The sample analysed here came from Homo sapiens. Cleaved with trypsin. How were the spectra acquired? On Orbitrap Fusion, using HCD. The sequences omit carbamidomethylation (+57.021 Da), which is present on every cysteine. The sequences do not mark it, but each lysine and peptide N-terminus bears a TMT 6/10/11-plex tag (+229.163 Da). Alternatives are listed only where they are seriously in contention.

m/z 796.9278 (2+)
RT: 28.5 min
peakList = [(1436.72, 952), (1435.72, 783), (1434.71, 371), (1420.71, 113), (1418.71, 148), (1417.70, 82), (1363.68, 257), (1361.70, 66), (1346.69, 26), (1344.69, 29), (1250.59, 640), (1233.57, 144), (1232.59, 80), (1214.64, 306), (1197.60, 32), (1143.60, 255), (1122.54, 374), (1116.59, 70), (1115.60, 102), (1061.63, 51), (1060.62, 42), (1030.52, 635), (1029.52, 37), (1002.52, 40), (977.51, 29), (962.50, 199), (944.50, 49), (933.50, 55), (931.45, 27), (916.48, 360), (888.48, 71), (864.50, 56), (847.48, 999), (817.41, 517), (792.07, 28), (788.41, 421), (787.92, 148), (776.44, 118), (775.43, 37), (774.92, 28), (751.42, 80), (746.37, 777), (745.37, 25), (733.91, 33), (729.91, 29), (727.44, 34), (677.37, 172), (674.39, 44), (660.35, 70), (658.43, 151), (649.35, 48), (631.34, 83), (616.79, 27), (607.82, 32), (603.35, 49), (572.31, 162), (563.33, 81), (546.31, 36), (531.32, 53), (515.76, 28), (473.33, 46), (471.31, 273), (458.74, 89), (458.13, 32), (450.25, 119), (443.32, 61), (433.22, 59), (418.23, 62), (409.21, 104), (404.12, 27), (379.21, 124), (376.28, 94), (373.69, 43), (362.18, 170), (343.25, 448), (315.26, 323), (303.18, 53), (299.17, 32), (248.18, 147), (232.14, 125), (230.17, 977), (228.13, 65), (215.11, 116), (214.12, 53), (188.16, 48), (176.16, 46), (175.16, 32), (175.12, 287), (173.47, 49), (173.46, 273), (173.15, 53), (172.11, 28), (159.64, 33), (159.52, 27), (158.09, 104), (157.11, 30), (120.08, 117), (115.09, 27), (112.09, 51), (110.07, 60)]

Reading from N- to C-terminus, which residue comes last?
R = arginine.

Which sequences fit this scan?
1. LQCDAVNLAFGR - 0.99

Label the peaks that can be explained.
mz,ion
112.09,imm. R-NH3
120.08,imm. F
157.11,y1-H2O
158.09,y1-NH3
175.12,y1
214.12,int. VN
215.11,y2-NH3
228.13,int. NL
230.17,whole tag
232.14,y2
299.17,int. NLA
315.26,a1
343.25,b1
362.18,y3-NH3
379.21,y3
404.12,int. QCD
433.22,y4-NH3
443.32,a2
450.25,y4
471.31,b2
546.31,y5-NH3
563.33,y5
603.35,a3
616.79,y11-H2O++
631.34,b3
660.35,y6-NH3
677.37,y6
746.37,b4
776.44,y7
787.92,p-H2O++
788.41,p-NH3++
817.41,b5
847.48,y8
888.48,a6
916.48,b6
944.50,y9-H2O
962.50,y9
1002.52,a7
1030.52,b7
1115.60,a8
1122.54,y10
1143.60,b8
1197.60,b9-NH3
1214.64,b9
1232.59,y11-H2O
1233.57,y11-NH3
1250.59,y11
1344.69,b10-NH3
1361.70,b10

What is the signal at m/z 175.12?
The signal at m/z 175.12 corresponds to y1, namely the last residue (R), charge 1+.

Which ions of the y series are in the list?
y1, y2, y3, y4, y5, y6, y7, y8, y9, y10 and y11.

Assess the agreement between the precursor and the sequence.
The calculated m/z equals 796.9245; accordingly, the error equals +4.2 ppm.